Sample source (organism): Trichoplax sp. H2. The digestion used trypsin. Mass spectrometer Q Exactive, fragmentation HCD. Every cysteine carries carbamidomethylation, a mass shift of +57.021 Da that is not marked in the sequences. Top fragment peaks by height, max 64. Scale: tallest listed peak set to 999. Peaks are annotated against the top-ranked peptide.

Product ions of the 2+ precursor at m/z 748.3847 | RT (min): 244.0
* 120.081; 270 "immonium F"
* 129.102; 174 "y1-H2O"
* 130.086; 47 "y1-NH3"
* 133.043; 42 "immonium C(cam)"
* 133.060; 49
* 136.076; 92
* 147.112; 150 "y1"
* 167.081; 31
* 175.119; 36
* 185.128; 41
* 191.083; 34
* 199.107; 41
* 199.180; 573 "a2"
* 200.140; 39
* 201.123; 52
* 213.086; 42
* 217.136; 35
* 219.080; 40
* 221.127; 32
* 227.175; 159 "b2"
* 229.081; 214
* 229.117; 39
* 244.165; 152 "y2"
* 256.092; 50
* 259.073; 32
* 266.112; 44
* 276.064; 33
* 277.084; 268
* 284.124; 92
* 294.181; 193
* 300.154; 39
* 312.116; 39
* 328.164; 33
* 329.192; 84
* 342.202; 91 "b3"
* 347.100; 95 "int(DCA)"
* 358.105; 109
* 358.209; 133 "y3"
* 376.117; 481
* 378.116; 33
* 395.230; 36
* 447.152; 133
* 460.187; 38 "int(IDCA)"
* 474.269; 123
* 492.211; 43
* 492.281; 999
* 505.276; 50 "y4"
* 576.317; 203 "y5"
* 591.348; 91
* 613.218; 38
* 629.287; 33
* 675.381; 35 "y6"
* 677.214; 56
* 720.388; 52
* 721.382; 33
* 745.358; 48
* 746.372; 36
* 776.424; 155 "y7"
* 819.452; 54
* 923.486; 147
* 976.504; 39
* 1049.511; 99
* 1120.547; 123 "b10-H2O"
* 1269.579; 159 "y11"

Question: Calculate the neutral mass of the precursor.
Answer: Multiplying (m/z − 1.00728) by 2 gives a neutral mass of 1494.755 Da.

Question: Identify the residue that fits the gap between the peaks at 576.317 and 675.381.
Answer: The residue mass of valine (V) is 99.068, which matches the gap of 99.064.

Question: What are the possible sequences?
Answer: IIDCAFTVAFNPK
Confidence in the match: 0.99
Alternatives: none in contention

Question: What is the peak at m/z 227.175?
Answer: What appears at m/z 227.175 is b2, namely the first 2 residues (II), charge 1+.

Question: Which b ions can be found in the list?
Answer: b2 and b3.

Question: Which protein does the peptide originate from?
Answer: Methionine aminopeptidase 2 (TRIADDRAFT_61709, B3SBR5, Trichoplax adhaerens), residues 266 to 278.